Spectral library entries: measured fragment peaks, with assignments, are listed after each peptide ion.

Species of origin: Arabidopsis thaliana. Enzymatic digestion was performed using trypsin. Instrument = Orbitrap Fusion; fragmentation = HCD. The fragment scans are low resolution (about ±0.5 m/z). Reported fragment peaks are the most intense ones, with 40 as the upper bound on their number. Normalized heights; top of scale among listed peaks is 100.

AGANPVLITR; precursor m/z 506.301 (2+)
(219.1 7),
(230.1 22),
(243.1 7),
(247.2 4),
(269.1 11),
(271.1 3),
(276.1 9) "y2",
(286.2 3) "a4",
(288.3 24),
(311.1 14),
(314.1 11) "b4",
(349.8 32) "y6++",
(366.0 3),
(389.2 11) "y3",
(389.9 11),
(394.2 4) "b5-NH3",
(407.3 4),
(425.2 3),
(460.3 5),
(465.4 3),
(474.9 8),
(502.3 26) "y4",
(503.4 11) "y4 13C",
(589.3 14),
(601.4 14) "y5",
(602.4 4) "y5 13C",
(661.3 3),
(698.5 100) "y6",
(699.4 48) "y6 13C",
(700.2 5),
(701.0 4),
(702.4 30),
(703.5 3),
(785.4 4),
(812.5 15) "y7",
(813.5 9) "y7 13C",
(823.4 4),
(849.4 4),
(883.5 3) "y8",
(951.7 4)
Conf.: 99%

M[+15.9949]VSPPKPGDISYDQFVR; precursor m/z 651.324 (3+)
(219.1 84) "a2",
(220.1 17),
(226.3 24),
(242.2 12),
(247.1 44) "b2",
(248.2 14),
(264.1 10),
(270.2 24),
(323.2 26),
(334.2 23) "b3",
(549.2 21) "y4",
(550.1 10) "y4 13C",
(588.9 13),
(630.5 20),
(631.0 13),
(648.7 12) "y11++",
(649.2 12),
(664.4 15) "y5",
(705.9 18),
(713.1 25) "y12++",
(761.7 13) "y13++",
(762.3 12),
(792.7 12),
(793.5 11),
(801.2 12),
(809.9 42) "y14++",
(810.7 100),
(811.6 10),
(812.0 13),
(827.4 15) "y6",
(829.4 11),
(853.3 17),
(853.9 32) "y15++",
(903.3 11) "y16++",
(908.7 21),
(914.4 51) "y7",
(915.4 27) "y7 13C",
(1296.6 61) "y11",
(1297.5 35) "y11 13C",
(1298.5 24)
Conf.: 99%